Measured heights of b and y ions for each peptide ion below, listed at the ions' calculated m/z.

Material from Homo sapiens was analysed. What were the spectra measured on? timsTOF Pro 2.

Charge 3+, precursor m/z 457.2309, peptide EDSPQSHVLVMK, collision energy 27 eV
```
m/z 245.077 I 41 b2+
m/z 278.153 I 16 y2+
m/z 377.222 I 36 y3+
m/z 407.236 I 27 y7++
m/z 471.266 I 21 y8++
m/z 490.306 I 16 y4+
m/z 497.235 I 33 b9++
m/z 519.792 I 100 y9++
m/z 563.308 I 74 y10++
m/z 589.374 I 29 y5+
m/z 620.821 I 57 y11++
m/z 726.433 I 30 y6+
m/z 813.465 I 28 y7+
m/z 880.380 I 31 b8+
m/z 941.524 I 43 y8+
```

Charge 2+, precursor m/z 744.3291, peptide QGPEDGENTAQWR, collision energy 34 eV
```
m/z 361.198 I 61 y2+
m/z 489.257 I 100 y3+
m/z 527.210 I 48 b5+
m/z 560.294 I 60 y4+
m/z 661.342 I 33 y5+
m/z 775.385 I 48 y6+
m/z 827.317 I 65 b8+
m/z 904.427 I 50 y7+
m/z 928.364 I 20 b9+
m/z 961.449 I 56 y8+
m/z 999.401 I 19 b10+
m/z 1076.476 I 40 y9+
m/z 1205.518 I 21 y10+
m/z 1302.571 I 70 y11+
m/z 1359.592 I 50 y12+
```

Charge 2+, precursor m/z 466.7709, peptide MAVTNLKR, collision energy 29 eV
```
m/z 302.153 I 17 b3+
m/z 303.214 I 15 y2+
m/z 403.201 I 20 b4+
m/z 416.298 I 18 y3+
m/z 530.341 I 32 y4+
m/z 630.328 I 7 b6+
m/z 631.389 I 100 y5+
m/z 730.457 I 80 y6+
m/z 758.423 I 10 b7+
m/z 801.494 I 77 y7+
```

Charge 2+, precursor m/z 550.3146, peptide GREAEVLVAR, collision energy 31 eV
```
m/z 214.130 I 82 b2+
m/z 246.156 I 100 y2+
m/z 458.309 I 36 y4+
m/z 543.252 I 39 b5+
m/z 557.377 I 61 y5+
m/z 642.321 I 60 b6+
m/z 686.420 I 49 y6+
m/z 755.405 I 63 b7+
m/z 757.457 I 37 y7+
m/z 854.473 I 82 b8+
m/z 886.499 I 61 y8+
m/z 925.510 I 69 b9+
```

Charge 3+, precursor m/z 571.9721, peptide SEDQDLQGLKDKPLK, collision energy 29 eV
```
m/z 332.109 I 12 b3+
m/z 357.250 I 11 y3+
m/z 364.737 I 9 y6++
m/z 449.790 I 8 y8++
m/z 460.167 I 8 b4+
m/z 485.345 I 11 y4+
m/z 513.819 I 9 y9++
m/z 570.361 I 17 y10++
m/z 575.194 I 7 b5+
m/z 600.372 I 14 y5+
m/z 615.286 I 8 b11++
m/z 627.874 I 12 y11++
m/z 688.278 I 10 b6+
m/z 691.904 I 22 y12++
m/z 728.466 I 9 y6+
m/z 749.417 I 100 y13++
m/z 784.402 I 10 b14++
m/z 813.938 I 18 y14++
m/z 841.551 I 20 y7+
m/z 898.572 I 11 y8+
m/z 1026.631 I 12 y9+
```

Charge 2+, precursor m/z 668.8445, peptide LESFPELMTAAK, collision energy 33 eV
```
m/z 243.134 I 47 b2+
m/z 330.166 I 56 b3+
m/z 390.235 I 24 y4+
m/z 477.234 I 74 b4+
m/z 763.402 I 75 y7+
m/z 816.414 I 27 b7+
m/z 860.455 I 100 y8+
m/z 947.454 I 28 b8+
m/z 1007.523 I 55 y9+
m/z 1094.555 I 77 y10+
```

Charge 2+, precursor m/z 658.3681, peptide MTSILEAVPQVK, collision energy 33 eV
```
m/z 320.127 I 25 b3+
m/z 374.240 I 39 y3+
m/z 433.212 I 40 b4+
m/z 471.293 I 81 y4+
m/z 546.296 I 29 b5+
m/z 570.361 I 52 y5+
m/z 641.398 I 26 y6+
m/z 675.338 I 31 b6+
m/z 746.375 I 36 b7+
m/z 770.441 I 100 y7+
m/z 845.444 I 29 b8+
m/z 883.525 I 94 y8+
m/z 996.609 I 56 y9+
m/z 1070.555 I 6 b10+
m/z 1083.641 I 39 y10+
m/z 1169.623 I 27 b11+
m/z 1184.688 I 6 y11+
```

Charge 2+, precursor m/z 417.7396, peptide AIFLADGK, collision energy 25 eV
```
m/z 319.161 I 19 y3+
m/z 332.197 I 7 b3+
m/z 390.198 I 22 y4+
m/z 503.282 I 38 y5+
m/z 631.345 I 4 b6+
m/z 650.351 I 100 y6+
m/z 688.366 I 5 b7+
m/z 763.435 I 4 y7+
```